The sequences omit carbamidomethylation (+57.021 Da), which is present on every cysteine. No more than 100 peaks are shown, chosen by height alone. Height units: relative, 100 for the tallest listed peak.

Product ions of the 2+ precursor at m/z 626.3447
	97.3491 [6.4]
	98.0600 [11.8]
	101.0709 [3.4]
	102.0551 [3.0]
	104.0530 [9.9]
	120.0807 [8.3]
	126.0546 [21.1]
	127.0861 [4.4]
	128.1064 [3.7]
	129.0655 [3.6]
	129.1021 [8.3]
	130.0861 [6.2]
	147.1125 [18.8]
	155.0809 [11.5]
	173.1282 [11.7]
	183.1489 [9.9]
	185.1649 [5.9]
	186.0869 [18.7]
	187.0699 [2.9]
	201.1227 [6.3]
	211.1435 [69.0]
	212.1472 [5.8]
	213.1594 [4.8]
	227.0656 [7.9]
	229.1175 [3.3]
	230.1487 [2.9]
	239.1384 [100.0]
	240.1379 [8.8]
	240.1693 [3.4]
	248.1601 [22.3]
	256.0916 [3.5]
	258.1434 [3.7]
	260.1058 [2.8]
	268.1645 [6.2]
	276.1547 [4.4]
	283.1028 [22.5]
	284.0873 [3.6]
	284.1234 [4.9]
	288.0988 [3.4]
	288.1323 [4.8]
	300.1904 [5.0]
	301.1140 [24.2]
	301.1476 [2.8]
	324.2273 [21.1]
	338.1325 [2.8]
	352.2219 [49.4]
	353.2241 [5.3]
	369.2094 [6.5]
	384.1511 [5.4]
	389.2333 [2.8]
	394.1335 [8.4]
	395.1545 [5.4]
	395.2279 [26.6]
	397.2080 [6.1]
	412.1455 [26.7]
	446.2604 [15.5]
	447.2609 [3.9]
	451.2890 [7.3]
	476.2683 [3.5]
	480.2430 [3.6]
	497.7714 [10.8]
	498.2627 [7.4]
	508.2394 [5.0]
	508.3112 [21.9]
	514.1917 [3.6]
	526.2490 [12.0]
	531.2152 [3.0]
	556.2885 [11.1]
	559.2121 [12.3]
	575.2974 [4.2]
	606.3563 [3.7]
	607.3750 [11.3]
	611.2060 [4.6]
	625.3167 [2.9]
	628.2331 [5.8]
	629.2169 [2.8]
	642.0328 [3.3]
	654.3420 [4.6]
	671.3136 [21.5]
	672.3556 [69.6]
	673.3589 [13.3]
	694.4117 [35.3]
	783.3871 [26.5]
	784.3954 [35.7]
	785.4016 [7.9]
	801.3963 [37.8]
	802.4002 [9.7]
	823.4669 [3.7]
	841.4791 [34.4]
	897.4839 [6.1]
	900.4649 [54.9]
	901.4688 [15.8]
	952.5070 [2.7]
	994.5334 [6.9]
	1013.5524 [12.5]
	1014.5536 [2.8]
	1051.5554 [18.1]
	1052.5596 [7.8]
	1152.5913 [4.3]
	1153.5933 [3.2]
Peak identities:
y6	784.40
y5	671.31
y9	1051.56
a2	173.13
y4	556.29
y8++	497.77
b3-H2O	240.14
imm F	120.08
y6 13C	785.40
y9 13C	1052.56
y8	994.53
b2	201.12
y7	897.48
y10	1152.59
b3	258.14
y10 13C	1153.59
a3	230.15
Suggested sequence: VTGPILDFFSR (confidence 90%)
Mods: none
Elemental formula: C59H90N14O16
Mass error: +7.1 ppm
Share of listed intensity explained: 14%
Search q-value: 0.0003
Residues the ladder does not order: F8-R11

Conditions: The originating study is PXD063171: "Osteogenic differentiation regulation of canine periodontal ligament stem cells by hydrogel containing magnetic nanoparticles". Source organism: Canis lupus lupus. Sample details: material: periodontal ligament stem cells. Proteolysis was carried out with trypsin. MS used: Q Exactive.